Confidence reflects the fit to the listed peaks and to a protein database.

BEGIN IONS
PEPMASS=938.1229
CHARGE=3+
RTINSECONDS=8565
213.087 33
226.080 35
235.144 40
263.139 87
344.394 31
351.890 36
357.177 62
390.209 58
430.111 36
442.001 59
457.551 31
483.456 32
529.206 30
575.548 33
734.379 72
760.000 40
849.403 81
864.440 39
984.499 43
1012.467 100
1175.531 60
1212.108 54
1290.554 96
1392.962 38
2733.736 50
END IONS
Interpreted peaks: 357.177 b3, 390.209 y3, 734.379 y7, 849.403 y8, 1012.467 y9, 1175.531 y10, 1290.554 y11
Putative IDs: {"VEQIAAIAQELNELDYYDSASVNTR": 0.90}
Modifications: none
Elemental formula: C121H190N32O45
Calculated mass: 2811.3563 Da
Precursor error: -3.3 ppm
Protein match: Actinin alpha 4 (ACTN4, A0A671W9K9)
Location: 526-550
Species: Sparus aurata
Residues whose order the peaks leave open: V1-Q3, I4-L14, S19-V22, N23-R25

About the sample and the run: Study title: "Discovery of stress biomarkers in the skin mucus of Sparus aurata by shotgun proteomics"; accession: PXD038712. The sample analysed here came from Sparus aurata. Sample conditions: material: skin mucus; treatment: hypoxia. The peptides result from digestion with trypsin. The mass spectrometer used for acquisition was Q Exactive.